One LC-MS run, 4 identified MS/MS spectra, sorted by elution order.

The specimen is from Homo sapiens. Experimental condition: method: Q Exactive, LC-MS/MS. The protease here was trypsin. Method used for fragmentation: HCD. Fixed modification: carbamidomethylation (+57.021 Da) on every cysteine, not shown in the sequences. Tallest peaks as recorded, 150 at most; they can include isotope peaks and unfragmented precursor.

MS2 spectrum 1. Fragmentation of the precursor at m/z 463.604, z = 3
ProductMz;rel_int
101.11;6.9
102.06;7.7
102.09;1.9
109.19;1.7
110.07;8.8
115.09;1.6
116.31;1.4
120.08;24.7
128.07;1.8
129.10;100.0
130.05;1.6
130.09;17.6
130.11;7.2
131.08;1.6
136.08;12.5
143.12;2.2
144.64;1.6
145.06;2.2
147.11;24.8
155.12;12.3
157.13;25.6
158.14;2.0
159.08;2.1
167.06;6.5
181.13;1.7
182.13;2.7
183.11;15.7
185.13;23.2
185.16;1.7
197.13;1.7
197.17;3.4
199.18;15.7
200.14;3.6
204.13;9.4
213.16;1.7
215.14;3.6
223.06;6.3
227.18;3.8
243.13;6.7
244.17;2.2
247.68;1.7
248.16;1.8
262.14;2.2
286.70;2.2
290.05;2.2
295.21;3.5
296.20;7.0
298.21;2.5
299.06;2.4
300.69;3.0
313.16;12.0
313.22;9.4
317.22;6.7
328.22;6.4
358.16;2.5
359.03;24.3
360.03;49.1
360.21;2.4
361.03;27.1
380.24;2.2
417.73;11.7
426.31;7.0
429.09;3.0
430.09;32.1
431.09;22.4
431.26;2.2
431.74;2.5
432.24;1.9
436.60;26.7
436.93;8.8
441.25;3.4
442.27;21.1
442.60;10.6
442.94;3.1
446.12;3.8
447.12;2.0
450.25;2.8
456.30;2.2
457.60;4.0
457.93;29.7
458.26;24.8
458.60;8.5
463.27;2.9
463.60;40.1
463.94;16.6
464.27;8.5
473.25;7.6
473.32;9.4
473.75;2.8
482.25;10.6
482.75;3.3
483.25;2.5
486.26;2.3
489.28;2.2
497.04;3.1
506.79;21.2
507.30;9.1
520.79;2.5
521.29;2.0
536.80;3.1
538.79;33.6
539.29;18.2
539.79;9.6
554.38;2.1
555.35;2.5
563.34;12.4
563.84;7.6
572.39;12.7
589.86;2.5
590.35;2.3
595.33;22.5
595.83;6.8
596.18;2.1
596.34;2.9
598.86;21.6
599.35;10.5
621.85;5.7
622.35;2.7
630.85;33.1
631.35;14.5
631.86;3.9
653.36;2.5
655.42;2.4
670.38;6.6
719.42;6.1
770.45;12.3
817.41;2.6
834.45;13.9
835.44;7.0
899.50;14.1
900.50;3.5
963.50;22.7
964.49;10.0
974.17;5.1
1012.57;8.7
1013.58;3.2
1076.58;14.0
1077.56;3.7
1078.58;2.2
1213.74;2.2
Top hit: KAILEDM[Oxidation]VRLGK, very strong, 99%
Assignments: 101.11 [a1] | 102.06 [E immonium] | 129.10 [y1-H2O] | 130.09 [y1-NH3] | 130.11 [y1-H2O isotope] | 147.11 [y1] | 182.13 [b2-H2O] | 183.11 [b2-NH3] | 200.14 [b2] | 204.13 [y2] | 286.70 [y5++] | 295.21 [b3-H2O] | 296.20 [b3-NH3] | 298.21 [int AIL] | 313.22 [b3] | 317.22 [y3] | 328.22 [y6-CH4SO++] | 358.16 [int LED] | 360.21 [y6++] | 417.73 [y7++] | 426.31 [b4] | 442.27 [p-CH4SO+++] | 442.60 [p-CH4SO+++ isotope] | 442.94 [p-CH4SO+++ 2nd isotope] | 450.25 [y8-CH4SO++] | 456.30 [y4-NH3] | 457.60 [p-H2O+++] | 457.93 [p-NH3+++] | 458.26 [p-NH3+++ isotope] | 458.60 [p-NH3+++ 2nd isotope] | 463.60 [p+++] | 463.94 [p+++ isotope] | 464.27 [p+++ 2nd isotope] | 473.25 [y8-H2O++] | 473.32 [y4] | 473.75 [y8-H2O++ isotope] | 482.25 [y8++] | 482.75 [y8++ isotope] | 483.25 [y8++ 2nd isotope] | 506.79 [y9-CH4SO++] | 507.30 [y9-CH4SO++ isotope] | 536.80 [b9++] | 538.79 [y9++] | 539.29 [y9++ isotope] | 539.79 [y9++ 2nd isotope] | 555.35 [b5] | 563.34 [y10-CH4SO++] | 563.84 [y10-CH4SO++ isotope] | 572.39 [y5] | 595.33 [y10++] | 595.83 [y10++ isotope] | 596.34 [y10++ 2nd isotope] | 598.86 [y11-CH4SO++] | 599.35 [y11-CH4SO++ isotope] | 621.85 [b11++] | 622.35 [b11++ isotope] | 630.85 [y11++] | 631.35 [y11++ isotope] | 631.86 [y11++ 2nd isotope] | 653.36 [b6-NH3] | 655.42 [y6-CH4SO] | 670.38 [b6] | 719.42 [y6] | 770.45 [y7-CH4SO] | 817.41 [b7] | 834.45 [y7] | 899.50 [y8-CH4SO] | 900.50 [y8-CH4SO isotope] | 963.50 [y8] | 964.49 [y8 isotope] | 1012.57 [y9-CH4SO] | 1013.58 [y9-CH4SO isotope] | 1076.58 [y9]

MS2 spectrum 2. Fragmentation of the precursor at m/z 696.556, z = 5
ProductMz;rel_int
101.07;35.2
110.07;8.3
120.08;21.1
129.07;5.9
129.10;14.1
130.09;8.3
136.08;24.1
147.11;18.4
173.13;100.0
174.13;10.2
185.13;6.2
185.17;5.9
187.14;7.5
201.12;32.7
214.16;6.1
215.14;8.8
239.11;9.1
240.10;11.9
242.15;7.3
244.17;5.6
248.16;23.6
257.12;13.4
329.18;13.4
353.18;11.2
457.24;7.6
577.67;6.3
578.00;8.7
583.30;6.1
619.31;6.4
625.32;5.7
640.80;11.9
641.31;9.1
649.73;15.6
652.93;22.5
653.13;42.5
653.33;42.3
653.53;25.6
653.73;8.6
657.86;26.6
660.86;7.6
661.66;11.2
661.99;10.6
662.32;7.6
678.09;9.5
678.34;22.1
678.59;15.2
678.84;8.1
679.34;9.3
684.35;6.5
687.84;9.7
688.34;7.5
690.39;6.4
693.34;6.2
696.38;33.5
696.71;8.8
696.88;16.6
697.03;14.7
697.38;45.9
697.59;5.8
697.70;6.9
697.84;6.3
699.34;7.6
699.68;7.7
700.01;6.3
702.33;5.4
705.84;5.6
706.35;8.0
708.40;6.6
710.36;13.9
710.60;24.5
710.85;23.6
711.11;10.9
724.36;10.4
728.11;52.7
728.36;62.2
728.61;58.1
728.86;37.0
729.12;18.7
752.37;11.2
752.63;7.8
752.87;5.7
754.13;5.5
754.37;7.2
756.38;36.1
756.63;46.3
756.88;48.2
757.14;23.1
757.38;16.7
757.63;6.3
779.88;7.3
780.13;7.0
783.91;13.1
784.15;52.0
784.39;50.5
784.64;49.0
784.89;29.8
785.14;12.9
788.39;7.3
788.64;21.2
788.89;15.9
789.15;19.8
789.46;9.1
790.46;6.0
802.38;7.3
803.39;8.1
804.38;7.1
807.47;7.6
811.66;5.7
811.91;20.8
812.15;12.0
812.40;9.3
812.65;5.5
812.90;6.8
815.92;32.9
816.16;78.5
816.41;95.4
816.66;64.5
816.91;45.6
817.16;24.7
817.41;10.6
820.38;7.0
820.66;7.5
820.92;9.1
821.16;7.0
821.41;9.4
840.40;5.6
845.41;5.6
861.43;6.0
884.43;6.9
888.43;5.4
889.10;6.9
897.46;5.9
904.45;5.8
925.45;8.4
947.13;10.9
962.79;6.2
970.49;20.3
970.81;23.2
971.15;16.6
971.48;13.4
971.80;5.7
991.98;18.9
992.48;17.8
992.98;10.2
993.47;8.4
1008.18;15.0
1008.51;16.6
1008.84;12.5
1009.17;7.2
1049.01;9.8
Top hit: SLQQLAEERSQLLGSAHEVQRFHRDADETK, strong, 90%
Assignments: 101.07 [Q immonium] | 110.07 [H immonium] | 120.08 [F immonium] | 129.10 [y1-H2O] | 130.09 [y1-NH3] | 147.11 [y1] | 173.13 [a2] | 174.13 [a2 isotope] | 201.12 [b2] | 248.16 [y2] | 329.18 [b3] | 457.24 [b4] | 661.66 [y17+++] | 661.99 [y17+++ isotope] | 662.32 [y17+++ 2nd isotope] | 693.34 [y11-NH3++] | 699.34 [y18+++] | 699.68 [y18+++ isotope] | 700.01 [y18+++ 2nd isotope] | 815.92 [y13++] | 884.43 [y14++] | 970.49 [y25+++] | 970.81 [y25+++ isotope] | 971.15 [y25+++ 2nd isotope] | 971.48 [y25+++ 3rd isotope] | 991.98 [y17++] | 992.48 [y17++ isotope] | 992.98 [y17++ 2nd isotope] | 993.47 [y17++ 3rd isotope] | 1008.18 [y26+++] | 1008.51 [y26+++ isotope] | 1008.84 [y26+++ 2nd isotope] | 1009.17 [y26+++ 3rd isotope]

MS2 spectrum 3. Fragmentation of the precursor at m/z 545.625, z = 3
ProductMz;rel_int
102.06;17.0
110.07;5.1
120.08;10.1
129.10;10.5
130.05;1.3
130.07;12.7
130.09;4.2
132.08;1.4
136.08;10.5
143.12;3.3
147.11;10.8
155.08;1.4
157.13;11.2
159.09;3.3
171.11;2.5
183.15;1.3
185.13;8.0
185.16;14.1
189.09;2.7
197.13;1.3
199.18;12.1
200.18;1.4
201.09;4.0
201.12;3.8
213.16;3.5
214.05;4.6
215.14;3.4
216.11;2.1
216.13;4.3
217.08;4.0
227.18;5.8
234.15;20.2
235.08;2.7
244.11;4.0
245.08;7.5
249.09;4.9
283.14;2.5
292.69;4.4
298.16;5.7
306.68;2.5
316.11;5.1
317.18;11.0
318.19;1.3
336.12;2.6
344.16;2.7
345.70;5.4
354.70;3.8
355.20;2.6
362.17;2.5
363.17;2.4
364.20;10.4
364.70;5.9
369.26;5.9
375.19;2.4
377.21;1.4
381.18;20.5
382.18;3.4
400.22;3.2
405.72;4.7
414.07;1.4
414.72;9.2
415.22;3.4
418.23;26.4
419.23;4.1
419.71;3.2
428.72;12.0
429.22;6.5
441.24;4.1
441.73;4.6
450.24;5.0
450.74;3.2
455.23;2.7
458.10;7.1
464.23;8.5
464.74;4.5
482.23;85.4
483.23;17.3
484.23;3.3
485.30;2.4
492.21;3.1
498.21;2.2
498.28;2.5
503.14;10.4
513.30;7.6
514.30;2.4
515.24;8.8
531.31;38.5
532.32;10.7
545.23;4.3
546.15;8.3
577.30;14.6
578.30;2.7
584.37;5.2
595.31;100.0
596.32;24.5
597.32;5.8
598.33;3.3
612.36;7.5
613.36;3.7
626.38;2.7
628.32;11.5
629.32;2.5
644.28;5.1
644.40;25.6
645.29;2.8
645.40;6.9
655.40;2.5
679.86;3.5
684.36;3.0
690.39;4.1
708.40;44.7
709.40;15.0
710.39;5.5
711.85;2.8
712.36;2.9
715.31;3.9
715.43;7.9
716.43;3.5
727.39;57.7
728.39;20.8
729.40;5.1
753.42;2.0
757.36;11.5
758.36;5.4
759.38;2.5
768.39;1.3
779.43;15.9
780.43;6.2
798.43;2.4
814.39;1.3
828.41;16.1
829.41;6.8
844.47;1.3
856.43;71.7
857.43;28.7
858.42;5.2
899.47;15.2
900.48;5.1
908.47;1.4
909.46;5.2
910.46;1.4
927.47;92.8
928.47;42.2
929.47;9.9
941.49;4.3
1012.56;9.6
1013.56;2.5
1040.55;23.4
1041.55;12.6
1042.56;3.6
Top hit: VIRGWDEALLTM[Oxidation]SK, very strong, 99%
Assignments: 102.06 [E immonium] | 129.10 [y1-H2O] | 130.09 [y1-NH3] | 147.11 [y1] | 157.13 [int AL-CO] | 159.09 [W immonium] | 185.13 [int AL] | 185.16 [a2] | 197.13 [int LT-H2O] | 199.18 [int LL-CO] | 200.18 [int LL-CO isotope] | 201.09 [int EA] | 213.16 [b2] | 215.14 [int LT] | 216.11 [int GW-CO] | 216.13 [y2-H2O] | 217.08 [int DE-CO] | 227.18 [int LL] | 234.15 [y2] | 235.08 [int M[Oxidation]S] | 244.11 [int GW] | 245.08 [int DE] | 249.09 [int TM[Oxidation]] | 298.16 [y5++] | 306.68 [b5++] | 316.11 [int DEA] | 317.18 [y3-CH4SO] | 318.19 [y3-CH4SO isotope] | 336.12 [int TM[Oxidation]S] | 344.16 [int LTM[Oxidation]-H2O] | 345.70 [y6-H2O++] | 354.70 [y6++] | 362.17 [int LTM[Oxidation]] | 363.17 [y3-H2O] | 364.20 [b6++] | 364.70 [b6++ isotope] | 369.26 [b3] | 381.18 [y3] | 382.18 [y3 isotope] | 418.23 [y4-CH4SO] | 419.23 [y4-CH4SO isotope] | 419.71 [b7-H2O++] | 428.72 [b7++] | 429.22 [b7++ isotope] | 455.23 [b8-H2O++] | 464.23 [b8++] | 464.74 [b8++ isotope] | 482.23 [y4] | 483.23 [y4 isotope] | 513.30 [int IRGW] | 514.30 [int IRGW isotope] | 515.24 [int RGWD] | 531.31 [y5-CH4SO] | 532.32 [y5-CH4SO isotope] | 577.30 [y5-H2O] | 578.30 [y5-H2O isotope] | 584.37 [a5] | 595.31 [y5] | 596.32 [y5 isotope] | 597.32 [y5 2nd isotope] | 612.36 [b5] | 644.40 [y6-CH4SO] | 645.40 [y6-CH4SO isotope] | 679.86 [y12-CH4SO++] | 690.39 [y6-H2O] | 708.40 [y6] | 709.40 [y6 isotope] | 711.85 [y12++] | 712.36 [y12++ isotope] | 715.43 [y7-CH4SO] | 716.43 [y7-CH4SO isotope] | 727.39 [b6] | 728.39 [b6 isotope] | 729.40 [b6 2nd isotope] | 768.39 [y13++] | 779.43 [y7] | 780.43 [y7 isotope] | 844.47 [y8-CH4SO] | 856.43 [b7] | 857.43 [b7 isotope] | 899.47 [a8] | 900.48 [a8 isotope] | 908.47 [y8] | 909.46 [b8-H2O] | 910.46 [b8-H2O isotope] | 927.47 [b8] | 928.47 [b8 isotope] | 929.47 [b8 2nd isotope] | 1012.56 [a9] | 1013.56 [a9 isotope] | 1040.55 [b9] | 1041.55 [b9 isotope] | 1042.56 [b9 2nd isotope]

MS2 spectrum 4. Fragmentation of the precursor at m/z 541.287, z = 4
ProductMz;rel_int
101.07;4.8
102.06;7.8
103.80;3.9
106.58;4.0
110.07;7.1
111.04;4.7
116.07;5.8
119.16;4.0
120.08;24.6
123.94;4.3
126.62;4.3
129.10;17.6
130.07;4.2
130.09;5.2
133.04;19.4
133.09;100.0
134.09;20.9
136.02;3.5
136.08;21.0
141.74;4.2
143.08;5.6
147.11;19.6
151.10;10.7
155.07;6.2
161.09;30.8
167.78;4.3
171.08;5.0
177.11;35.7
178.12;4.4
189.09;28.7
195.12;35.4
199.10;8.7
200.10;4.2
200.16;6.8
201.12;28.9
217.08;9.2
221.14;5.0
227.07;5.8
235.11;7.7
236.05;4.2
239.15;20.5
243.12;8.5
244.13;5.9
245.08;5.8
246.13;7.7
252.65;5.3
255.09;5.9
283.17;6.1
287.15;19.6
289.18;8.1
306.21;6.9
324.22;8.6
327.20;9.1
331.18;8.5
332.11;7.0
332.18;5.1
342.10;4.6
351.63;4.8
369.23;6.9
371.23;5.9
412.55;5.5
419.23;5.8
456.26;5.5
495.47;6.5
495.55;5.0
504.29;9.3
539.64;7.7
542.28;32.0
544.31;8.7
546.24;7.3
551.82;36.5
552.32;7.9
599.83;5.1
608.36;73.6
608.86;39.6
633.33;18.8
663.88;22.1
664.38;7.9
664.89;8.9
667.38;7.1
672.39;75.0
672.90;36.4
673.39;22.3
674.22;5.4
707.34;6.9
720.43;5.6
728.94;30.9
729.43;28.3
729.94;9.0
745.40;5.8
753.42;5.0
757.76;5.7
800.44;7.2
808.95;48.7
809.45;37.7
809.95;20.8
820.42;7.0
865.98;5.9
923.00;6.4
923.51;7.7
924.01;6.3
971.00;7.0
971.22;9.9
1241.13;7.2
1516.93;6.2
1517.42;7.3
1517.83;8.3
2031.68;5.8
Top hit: TSEDICLQLSRLLESNRK, very strong, 99%
Assignments: 101.07 [Q immonium] | 102.06 [E immonium] | 129.10 [y1-H2O] | 130.09 [y1-NH3] | 133.04 [C(cam) immonium] | 147.11 [y1] | 161.09 [a2] | 171.08 [b2-H2O] | 189.09 [b2] | 252.65 [y4++] | 504.29 [y4] | 539.64 [y13+++] | 546.24 [b5] | 551.82 [y9++] | 552.32 [y9++ isotope] | 608.36 [y10++] | 608.86 [y10++ isotope] | 633.33 [y5] | 663.88 [y11-NH3++] | 664.38 [y11-NH3++ isotope] | 664.89 [y11-NH3++ 2nd isotope] | 672.39 [y11++] | 672.90 [y11++ isotope] | 673.39 [y11++ 2nd isotope] | 720.43 [y12-NH3++] | 728.94 [y12++] | 729.43 [y12++ isotope] | 729.94 [y12++ 2nd isotope] | 800.44 [y13-NH3++] | 808.95 [y13++] | 809.45 [y13++ isotope] | 809.95 [y13++ 2nd isotope] | 923.00 [y15++] | 923.51 [y15++ isotope] | 924.01 [y15++ 2nd isotope]